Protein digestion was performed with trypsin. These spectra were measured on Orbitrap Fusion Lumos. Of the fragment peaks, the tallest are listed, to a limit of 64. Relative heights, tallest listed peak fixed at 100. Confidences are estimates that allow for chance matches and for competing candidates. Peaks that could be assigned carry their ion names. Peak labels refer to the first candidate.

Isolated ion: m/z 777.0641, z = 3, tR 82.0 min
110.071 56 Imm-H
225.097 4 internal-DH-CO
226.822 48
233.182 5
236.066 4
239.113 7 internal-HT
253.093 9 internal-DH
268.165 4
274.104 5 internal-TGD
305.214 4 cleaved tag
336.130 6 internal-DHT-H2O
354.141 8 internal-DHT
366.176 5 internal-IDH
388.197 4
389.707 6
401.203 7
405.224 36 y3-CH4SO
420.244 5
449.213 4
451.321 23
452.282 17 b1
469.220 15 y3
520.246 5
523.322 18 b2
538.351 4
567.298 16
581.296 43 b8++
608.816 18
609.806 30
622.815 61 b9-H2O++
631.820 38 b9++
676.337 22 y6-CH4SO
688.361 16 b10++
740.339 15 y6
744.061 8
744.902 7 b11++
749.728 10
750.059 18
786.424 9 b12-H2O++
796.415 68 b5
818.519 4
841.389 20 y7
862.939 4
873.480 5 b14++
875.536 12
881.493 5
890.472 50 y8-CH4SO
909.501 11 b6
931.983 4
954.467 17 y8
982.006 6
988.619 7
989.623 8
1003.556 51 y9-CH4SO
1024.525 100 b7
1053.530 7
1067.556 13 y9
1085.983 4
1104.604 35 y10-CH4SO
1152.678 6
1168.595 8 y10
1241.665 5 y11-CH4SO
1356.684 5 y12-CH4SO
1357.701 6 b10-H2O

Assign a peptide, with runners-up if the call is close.
1. [TMTpro]-FATGDIDHTLLTGVDFM[Oxidation]R (99%)

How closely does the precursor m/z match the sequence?
-1.7 ppm, based on a calculated m/z of 777.0654.

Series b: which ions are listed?
b1, b2, b5, b6, b7, b8, b9, b10, b11 and b14.